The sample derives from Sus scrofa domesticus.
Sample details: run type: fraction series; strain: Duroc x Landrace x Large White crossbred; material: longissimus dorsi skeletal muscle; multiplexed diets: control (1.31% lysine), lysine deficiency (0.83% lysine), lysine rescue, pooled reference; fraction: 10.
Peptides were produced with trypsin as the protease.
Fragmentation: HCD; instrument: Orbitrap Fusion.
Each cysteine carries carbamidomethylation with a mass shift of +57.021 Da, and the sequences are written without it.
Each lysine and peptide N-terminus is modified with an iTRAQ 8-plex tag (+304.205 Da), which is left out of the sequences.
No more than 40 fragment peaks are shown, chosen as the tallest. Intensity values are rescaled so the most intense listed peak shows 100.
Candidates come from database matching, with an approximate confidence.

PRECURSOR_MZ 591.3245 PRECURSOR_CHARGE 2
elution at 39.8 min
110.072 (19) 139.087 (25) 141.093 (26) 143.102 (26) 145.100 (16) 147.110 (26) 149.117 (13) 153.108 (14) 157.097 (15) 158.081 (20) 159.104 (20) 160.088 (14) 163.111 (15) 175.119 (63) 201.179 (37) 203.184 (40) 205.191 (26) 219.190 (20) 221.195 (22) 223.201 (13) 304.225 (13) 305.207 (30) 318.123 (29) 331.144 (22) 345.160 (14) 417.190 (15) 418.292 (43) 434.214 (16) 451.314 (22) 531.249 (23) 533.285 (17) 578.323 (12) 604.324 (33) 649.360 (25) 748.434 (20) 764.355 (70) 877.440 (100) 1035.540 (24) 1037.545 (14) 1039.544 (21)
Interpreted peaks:
175.119,y1 +R
434.214,y3 +VC
533.285,y4 +V
604.324,y5 +A
764.355,y6 +C
418.292,b1 +I
578.323,b2 +C
649.360,b3 +A
748.434,b4 +V
318.123,y2-NH3
417.190,y3-NH3
331.144,internal-CAV
Sequence: ICAVVCR
Probability: 0.99
Monoisotopic mass: 1180.6363 Da | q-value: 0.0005 | Observed mass: 1180.634 Da | Order not fixed by the main ion series: V5-C6